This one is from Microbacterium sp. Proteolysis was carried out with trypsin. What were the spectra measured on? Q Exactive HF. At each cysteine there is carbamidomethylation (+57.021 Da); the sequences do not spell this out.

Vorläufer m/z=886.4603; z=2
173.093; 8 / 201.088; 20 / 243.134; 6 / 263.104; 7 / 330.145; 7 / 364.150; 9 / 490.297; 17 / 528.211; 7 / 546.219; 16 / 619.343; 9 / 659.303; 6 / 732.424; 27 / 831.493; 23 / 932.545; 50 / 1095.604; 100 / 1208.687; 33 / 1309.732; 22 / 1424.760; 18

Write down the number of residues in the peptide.
15 residues long.

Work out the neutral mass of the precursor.
1770.906 Da, found by subtracting 1.00728 from the m/z and multiplying the difference by 2.

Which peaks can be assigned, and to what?
y_4+ at 490.297, y_5+ at 619.343, y_6+ at 732.424, y_7+ at 831.493, y_8+ at 932.545, y_9+ at 1095.604, y_10+ at 1208.687, y_11+ at 1309.732, y_12+ at 1424.760, b_2+ at 201.088, b_3-H2O+ at 330.145, b_5-H2O+ at 546.219, b_6-H2O+ at 659.303, a_2+ at 173.093, LE internal at 243.134, FD internal at 263.104, FDT internal at 364.150

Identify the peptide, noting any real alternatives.
EAFDTLYTVLETLTR [high]

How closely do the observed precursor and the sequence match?
Theoretical m/z = 886.4593, thus error = +1.2 ppm.

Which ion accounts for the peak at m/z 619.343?
The signal at m/z 619.343 is annotated y_5+: the last 5 residues (ETLTR), charge 1+.